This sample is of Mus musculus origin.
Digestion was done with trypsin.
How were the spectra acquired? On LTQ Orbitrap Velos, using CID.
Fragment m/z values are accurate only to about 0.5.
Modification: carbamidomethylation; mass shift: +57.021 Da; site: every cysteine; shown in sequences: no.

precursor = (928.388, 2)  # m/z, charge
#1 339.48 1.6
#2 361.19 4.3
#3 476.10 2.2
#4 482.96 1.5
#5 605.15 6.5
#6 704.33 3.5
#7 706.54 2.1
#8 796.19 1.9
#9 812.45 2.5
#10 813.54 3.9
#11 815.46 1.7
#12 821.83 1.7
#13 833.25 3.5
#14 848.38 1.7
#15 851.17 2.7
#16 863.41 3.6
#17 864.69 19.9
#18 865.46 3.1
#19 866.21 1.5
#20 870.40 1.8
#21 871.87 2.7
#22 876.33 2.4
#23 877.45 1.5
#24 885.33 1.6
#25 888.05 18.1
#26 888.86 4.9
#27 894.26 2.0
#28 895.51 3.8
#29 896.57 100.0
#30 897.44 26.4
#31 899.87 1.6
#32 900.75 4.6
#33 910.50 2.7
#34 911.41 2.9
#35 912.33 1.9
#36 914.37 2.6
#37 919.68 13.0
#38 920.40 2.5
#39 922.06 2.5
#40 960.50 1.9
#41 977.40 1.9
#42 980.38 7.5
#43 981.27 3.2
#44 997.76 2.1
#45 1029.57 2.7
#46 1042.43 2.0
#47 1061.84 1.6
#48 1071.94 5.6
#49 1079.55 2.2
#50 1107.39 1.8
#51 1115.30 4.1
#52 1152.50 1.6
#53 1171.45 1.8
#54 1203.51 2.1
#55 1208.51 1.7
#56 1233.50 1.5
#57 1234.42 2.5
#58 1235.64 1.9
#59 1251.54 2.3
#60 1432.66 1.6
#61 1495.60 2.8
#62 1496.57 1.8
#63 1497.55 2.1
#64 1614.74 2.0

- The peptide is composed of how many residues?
  A total of 15 residues.

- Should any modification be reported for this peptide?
  Yes - oxidation on M5 and oxidation on M8.

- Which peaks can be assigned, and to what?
  y3 (361.19); y4 (476.10); y6 (704.33); y7 (833.25); y14++ (864.69); b7 (876.33); b7 iso1 (877.45); precursor-H2O++ (919.68); y8 (980.38); y8 iso1 (981.27); y9 (1079.55); b10-H2O (1233.50); b10-NH3 (1234.42); b10 (1251.54); b12 (1495.60); b12 iso1 (1496.57)

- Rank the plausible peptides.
  KNEEM[+15.9949]EVM[+15.9949]EVEDEGR, probability 0.99